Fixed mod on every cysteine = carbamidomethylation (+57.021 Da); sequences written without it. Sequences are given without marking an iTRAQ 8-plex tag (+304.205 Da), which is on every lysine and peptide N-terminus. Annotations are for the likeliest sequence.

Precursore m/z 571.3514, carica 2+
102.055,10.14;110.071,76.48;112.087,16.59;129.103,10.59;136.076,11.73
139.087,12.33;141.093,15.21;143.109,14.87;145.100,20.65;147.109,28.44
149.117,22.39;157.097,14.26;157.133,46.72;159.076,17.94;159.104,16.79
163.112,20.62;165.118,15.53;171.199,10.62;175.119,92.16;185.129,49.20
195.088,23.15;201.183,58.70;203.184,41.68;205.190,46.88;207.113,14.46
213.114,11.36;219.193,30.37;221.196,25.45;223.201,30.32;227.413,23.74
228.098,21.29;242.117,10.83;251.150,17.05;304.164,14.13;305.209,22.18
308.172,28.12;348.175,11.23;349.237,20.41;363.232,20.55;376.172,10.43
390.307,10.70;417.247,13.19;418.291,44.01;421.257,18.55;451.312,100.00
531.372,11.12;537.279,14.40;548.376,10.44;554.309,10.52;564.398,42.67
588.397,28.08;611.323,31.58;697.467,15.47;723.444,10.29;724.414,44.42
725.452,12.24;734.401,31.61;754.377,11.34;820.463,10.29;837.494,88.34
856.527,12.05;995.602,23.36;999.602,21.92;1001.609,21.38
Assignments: 175.119 (y1), 304.164 (y2), 417.247 (y3), 554.309 (y4), 611.323 (y5), 724.414 (y6), 418.291 (b1), 531.372 (b2), 588.397 (b3), 725.452 (b4), 363.232 (b4 2+), 537.279 (y4-NH3), 390.307 (a1), 697.467 (a4), 308.172 (int. IGH), 421.257 (int. IGHL), 102.055 (imm(E)), 110.071 (imm(H)), 112.087 (imm(R-NH3)), 305.209 (cleaved tag)
Rank 1: LIGHLER
Match confidence: 65%
Other candidates: LLGHLER - 35%
These differ only by I and L, which have the same mass.
Precursor neutral mass: 1140.688 Da

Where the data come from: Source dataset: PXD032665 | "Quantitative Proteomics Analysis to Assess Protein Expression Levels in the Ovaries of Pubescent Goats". The specimen is from Capra hircus. Experimental condition: strain: Anhui white goat; material: ovary; itraq mix: prepubertal and pubertal ovaries. Digestion: trypsin. Acquired on Q Exactive HF.